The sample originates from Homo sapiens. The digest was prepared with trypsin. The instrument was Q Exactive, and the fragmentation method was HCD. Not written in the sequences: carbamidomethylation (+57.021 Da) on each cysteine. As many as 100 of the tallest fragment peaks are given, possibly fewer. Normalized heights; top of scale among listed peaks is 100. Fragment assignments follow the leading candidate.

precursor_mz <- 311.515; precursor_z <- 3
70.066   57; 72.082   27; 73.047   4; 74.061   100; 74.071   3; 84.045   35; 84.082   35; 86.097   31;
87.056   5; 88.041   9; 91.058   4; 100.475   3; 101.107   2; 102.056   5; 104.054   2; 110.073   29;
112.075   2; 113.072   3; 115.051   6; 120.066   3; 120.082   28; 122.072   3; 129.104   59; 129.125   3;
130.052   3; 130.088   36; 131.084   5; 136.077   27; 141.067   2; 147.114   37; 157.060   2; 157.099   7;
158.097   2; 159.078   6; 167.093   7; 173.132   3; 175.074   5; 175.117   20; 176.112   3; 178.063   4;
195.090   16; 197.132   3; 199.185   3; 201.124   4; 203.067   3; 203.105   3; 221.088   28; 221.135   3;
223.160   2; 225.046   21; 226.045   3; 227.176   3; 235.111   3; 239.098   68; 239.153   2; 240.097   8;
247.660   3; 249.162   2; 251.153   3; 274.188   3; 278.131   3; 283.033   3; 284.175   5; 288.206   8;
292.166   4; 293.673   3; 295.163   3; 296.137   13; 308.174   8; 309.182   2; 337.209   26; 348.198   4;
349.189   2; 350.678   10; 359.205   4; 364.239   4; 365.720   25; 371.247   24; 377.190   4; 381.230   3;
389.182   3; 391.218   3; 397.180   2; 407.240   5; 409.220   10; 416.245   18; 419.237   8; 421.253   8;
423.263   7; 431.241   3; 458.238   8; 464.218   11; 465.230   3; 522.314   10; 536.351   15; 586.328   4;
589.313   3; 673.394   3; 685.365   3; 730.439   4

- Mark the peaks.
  {"147.11": "y1 +K", "74.06": "y1²⁺", "423.26": "y3 +IY", "536.35": "y4 +L", "337.21": "y5²⁺ +H", "730.44": "y6 +G", "365.72": "y6²⁺", "416.25": "y7²⁺ +T", "203.11": "b2 +TT", "129.10": "y1-H2O", "130.09": "y1-NH3", "407.24": "y7-H2O²⁺", "278.13": "int(TGH-H2O)", "296.14": "int(TGH)", "308.17": "int(GHL)", "364.24": "int(HLI)", "84.08": "imm(K-NH3)", "86.10": "imm(L/I)", "110.07": "imm(H)", "136.08": "imm(Y)"}

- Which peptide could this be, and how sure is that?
  TTGHLIYK (99%)

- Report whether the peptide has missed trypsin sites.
  There are none.

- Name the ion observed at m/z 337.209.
  The signal at m/z 337.209 corresponds to y5²⁺, namely the last 5 residues (HLIYK), charge 2+.